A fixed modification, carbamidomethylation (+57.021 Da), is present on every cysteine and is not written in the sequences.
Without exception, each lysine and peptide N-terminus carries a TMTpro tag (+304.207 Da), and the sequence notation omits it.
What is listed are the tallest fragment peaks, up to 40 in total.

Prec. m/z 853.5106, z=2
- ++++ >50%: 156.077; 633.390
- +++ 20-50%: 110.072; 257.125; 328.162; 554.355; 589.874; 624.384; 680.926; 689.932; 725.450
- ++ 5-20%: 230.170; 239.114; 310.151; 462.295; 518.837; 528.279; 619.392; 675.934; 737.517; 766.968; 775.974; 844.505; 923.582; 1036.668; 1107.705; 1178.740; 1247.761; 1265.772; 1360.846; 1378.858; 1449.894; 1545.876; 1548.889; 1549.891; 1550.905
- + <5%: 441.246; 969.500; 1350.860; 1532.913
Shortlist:
1. KGEIAASIATH [confident]
Modified residues: only the fixed ones
Elemental formula: C63[13C]14H130N16[15N]4O22
Precursor error: +2.7 ppm
Matched intensity: 87%
Organism: Homo sapiens
Measured neutral mass: 1705.007 Da
Cleavage: one end was not made by the enzyme
Order not fixed by the main ion series: G2-E3
Annotation: imm(H) (110.072), y1 (156.077), y2-H2O (239.114), y2 (257.125), y3-H2O (310.151), y3 (328.162), y4 (441.246), y5 (528.279), b5^2 (554.355), b6^2 (589.874), b7-H2O^2 (624.384), b7^2 (633.390), b8-H2O^2 (680.926), b8^2 (689.932), b9^2 (725.450), b1 (737.517), b10-H2O^2 (766.968), b10^2 (775.974), prec-H2O^2 (844.505), b3 (923.582), y10 (969.500), b4 (1036.668), b5 (1107.705), b6 (1178.740), b7-H2O (1247.761), b7 (1265.772), a8 (1350.860), b8-H2O (1360.846), b8 (1378.858), b9 (1449.894)

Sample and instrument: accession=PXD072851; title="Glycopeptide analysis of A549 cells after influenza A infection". Host proteins cross-linked to influenza A haemagglutinin were knocked down by siRNA in A549 cells, and the effect on the host proteome and on haemagglutinin glycosylation after infection was measured. Full proteome and glycopeptide-enriched samples were TMT-labelled, pooled and pre-fractionated before LC-MS/MS; these runs are full-proteome fractions of one TMT set. Sample details: organism: Homo sapiens; influenza A virus; strain: A549; material: cells; fraction: F14. Cleavage enzyme: trypsin. Acquired with HCD fragmentation.